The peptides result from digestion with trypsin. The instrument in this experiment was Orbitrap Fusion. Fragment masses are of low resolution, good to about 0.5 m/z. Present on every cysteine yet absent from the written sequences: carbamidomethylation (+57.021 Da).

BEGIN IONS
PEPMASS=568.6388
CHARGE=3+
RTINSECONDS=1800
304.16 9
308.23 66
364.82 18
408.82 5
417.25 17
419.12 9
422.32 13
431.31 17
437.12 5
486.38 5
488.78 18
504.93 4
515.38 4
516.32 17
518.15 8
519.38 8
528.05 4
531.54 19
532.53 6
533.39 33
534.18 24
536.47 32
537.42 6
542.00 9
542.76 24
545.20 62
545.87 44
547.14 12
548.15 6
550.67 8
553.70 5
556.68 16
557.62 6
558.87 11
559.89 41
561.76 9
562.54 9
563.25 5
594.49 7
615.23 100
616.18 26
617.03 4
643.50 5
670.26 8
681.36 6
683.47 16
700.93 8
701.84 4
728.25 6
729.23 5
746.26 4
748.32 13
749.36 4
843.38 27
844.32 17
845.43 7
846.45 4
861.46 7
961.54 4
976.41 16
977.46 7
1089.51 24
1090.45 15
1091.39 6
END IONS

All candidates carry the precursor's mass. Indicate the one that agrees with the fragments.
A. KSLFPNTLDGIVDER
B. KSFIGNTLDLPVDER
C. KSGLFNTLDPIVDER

Which one? B, KSFIGNTLDLPVDER.

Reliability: near certain
Interpreted peaks:
304.16	y2
308.23	y5²⁺
364.82	y6²⁺
419.12	y3
422.32	y7²⁺ or b8-H2O²⁺
431.31	b8²⁺
488.78	b9²⁺
518.15	y4
533.39	b5
536.47	b10-H2O²⁺
545.20	b10²⁺
562.54	precursor-H2O³⁺
615.23	y5
616.18	y5 isotope
643.50	b12²⁺
700.93	b13²⁺
728.25	y6
748.32	b7
749.36	b7 isotope
843.38	y7
844.32	y7 isotope
861.46	b8
976.41	b9
977.46	b9 isotope
1089.51	b10
1090.45	b10 isotope